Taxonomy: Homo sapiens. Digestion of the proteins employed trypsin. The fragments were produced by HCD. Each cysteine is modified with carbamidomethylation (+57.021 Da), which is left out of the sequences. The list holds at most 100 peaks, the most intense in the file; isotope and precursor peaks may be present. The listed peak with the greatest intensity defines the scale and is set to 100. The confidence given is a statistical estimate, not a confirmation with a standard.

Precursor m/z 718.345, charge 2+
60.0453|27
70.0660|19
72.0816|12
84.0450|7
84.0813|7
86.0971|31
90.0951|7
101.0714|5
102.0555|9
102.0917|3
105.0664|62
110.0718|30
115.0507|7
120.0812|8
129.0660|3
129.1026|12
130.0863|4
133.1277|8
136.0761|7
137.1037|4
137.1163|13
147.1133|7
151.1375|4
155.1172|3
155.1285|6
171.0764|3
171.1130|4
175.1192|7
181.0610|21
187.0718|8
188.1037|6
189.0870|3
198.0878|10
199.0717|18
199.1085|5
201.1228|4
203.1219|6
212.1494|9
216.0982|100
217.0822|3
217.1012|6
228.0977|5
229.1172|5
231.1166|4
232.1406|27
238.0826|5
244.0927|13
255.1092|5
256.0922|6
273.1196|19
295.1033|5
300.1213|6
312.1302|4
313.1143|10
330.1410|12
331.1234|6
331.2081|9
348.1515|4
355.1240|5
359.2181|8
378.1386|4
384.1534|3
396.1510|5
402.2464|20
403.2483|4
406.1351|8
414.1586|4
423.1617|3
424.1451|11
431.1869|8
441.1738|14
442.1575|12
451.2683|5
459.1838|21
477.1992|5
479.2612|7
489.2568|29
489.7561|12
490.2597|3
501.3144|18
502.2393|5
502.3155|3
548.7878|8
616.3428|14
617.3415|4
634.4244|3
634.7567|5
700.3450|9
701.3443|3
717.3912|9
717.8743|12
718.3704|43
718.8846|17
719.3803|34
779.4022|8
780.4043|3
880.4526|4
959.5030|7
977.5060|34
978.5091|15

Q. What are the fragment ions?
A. 216.0982 = b2, 977.5060 = y9, 489.2568 = y9^2, 60.0453 = a1, 232.1406 = y2, 459.1838 = b5, 402.2464 = y4, 273.1196 = b3, 70.0660 = P immonium, 501.3144 = y5, 199.0717 = b2-NH3, 978.5091 = y9 isotope, 441.1738 = b5-H2O, 616.3428 = y6, 244.0927 = int GGE, 72.0816 = V immonium, 442.1575 = b5-NH3, 489.7561 = y9^2 isotope, 330.1410 = b4, 313.1143 = b4-NH3, 198.0878 = b2-H2O, 102.0555 = E immonium, 331.2081 = y3, 779.4022 = y7, 187.0718 = int GE, 431.1869 = a5, 115.0507 = int GG, 959.5030 = y9-H2O, 175.1192 = y1, 84.0450 = E-H2O immonium, 136.0761 = Y immonium, 217.1012 = b2 isotope, 256.0922 = b3-NH3, 188.1037 = a2, 477.1992 = int PTYN(deam), 255.1092 = b3-H2O, 101.0714 = Q immonium, 199.1085 = int PT, 171.1130 = int VA, 312.1302 = b4-H2O, 880.4526 = y8, 617.3415 = y6 isotope, 403.2483 = y4 isotope, 780.4043 = y7 isotope, 490.2597 = y9^2 2nd isotope, 502.3155 = y5 isotope

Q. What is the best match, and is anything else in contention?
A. SQGGEPTYN(deam)VAVGR
Estimated probability: 0.99

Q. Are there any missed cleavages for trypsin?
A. Count: 0.

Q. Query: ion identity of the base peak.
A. m/z 216.0982: b2, the first 2 residues (SQ), charge 1+.

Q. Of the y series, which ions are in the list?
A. y1, y2, y3, y4, y5, y6, y7, y8 and y9.

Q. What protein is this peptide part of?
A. Profilin-2 (PFN2, P35080), residues 92 to 105.